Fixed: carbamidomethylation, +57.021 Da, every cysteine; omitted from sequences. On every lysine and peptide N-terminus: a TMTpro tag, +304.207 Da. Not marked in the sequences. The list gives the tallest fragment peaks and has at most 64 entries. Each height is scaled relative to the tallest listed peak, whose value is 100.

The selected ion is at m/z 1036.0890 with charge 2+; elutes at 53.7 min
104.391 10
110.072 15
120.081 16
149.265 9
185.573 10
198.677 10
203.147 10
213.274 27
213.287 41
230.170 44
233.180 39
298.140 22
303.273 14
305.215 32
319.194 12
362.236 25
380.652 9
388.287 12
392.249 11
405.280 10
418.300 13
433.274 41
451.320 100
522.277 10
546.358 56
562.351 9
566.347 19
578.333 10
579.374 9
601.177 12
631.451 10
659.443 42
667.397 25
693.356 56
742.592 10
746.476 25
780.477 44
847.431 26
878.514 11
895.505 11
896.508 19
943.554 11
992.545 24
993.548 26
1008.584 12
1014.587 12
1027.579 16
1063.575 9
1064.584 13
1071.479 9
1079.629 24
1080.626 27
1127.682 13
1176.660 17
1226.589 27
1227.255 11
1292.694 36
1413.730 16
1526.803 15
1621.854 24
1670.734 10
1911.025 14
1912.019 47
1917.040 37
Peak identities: y(1) +K at 451.320; y(2) +D at 566.347; y(3) +T at 667.397; y(4) +L at 780.477; y(5) +D at 895.505; y(6) +L at 1008.584; y(7) +A at 1079.629; b(1) +G at 362.236; b(2) +A at 433.274; b(3) +L at 546.358; b(4) +L at 659.443; b(5) +S at 746.476; b(7) +MD at 992.545; b(8) +A at 1063.575; b(9) +L at 1176.660; y(12)-17 at 1621.854; a(2) at 405.280; a(4) at 631.451; prec-17^2+ at 1027.579; intact tag at 305.215; b(7) M+1 at 993.548; y(7) M+1 at 1080.626
Top candidate: GALLSMDALDLTDK
Confidence: high, 99%
Theoretical neutral mass: 2070.1528 Da
Mass error: +5.1 ppm
Intensity explained: 45%
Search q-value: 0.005
Source protein: Apoptosis-associated speck-like protein containing a CARD (PYCARD, Q9ULZ3)
Residues: 42-55
Measured neutral mass: 2070.163 Da
Order taken from the database: M6-D7

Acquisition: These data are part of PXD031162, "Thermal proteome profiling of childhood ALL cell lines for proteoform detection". Species of origin: Homo sapiens. Experimental condition: material: cells; health: childhood B cell precursor acute lymphoblastic leukemia; extract: soluble protein after heat treatment; fraction: 57. Digestion enzyme: trypsin. Spectra were recorded on Q Exactive HF using HCD fragmentation.